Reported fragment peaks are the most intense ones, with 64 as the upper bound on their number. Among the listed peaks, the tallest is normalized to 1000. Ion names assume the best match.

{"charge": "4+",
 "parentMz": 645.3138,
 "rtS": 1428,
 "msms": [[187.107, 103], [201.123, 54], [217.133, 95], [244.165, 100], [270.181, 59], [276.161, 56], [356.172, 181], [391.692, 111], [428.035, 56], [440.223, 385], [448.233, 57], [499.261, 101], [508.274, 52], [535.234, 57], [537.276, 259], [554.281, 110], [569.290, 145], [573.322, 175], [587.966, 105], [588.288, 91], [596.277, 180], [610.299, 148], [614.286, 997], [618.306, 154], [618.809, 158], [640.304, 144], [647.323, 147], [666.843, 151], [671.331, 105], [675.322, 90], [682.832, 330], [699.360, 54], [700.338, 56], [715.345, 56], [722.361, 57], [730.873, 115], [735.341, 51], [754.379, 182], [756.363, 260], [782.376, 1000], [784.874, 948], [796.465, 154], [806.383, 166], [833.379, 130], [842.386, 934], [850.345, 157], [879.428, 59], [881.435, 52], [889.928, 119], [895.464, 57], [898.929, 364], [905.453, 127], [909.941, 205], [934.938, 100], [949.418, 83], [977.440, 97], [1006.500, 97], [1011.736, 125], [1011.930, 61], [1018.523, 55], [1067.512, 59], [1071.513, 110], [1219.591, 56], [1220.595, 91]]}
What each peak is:
537.276	y5
440.223	y8^2 +ARD
554.281	y10^2 +ID
618.306	y11^2 +Q
682.832	y12^2 +E
756.363	y13^2 +F
784.874	y14^2 +G
842.386	y15^2 +D
898.929	y16^2 +L
499.261	b5
614.286	b6 +D
356.172	b7^2 +P
782.376	b8 +A
391.692	b8^2
895.464	b9 +L
448.233	b9^2
1067.512	b11 +DG
977.440	y9-17
833.379	y15-18^2
889.928	y16-18^2
596.277	b6-18
754.379	a8
618.809	y11^2 13C
Match: GRGEVDPALDGFEQIDARDYGAAR (prob. 99%)
Precursor error: +2.1 ppm
Intensity explained: 64%
Backbone bonds with an ion: 12 of 23
Measured neutral mass: 2577.226 Da

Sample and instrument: The material is from Caulobacter vibrioides NA1000. Sample conditions: strain: NA1000; material: cells; genotype: wild type; time: exponential phase; medium: PYE; extract: SCX fraction, IMAC phosphopeptide enrichment. Protein digestion was performed with trypsin. Precursors were fragmented using HCD; instrument: Q Exactive.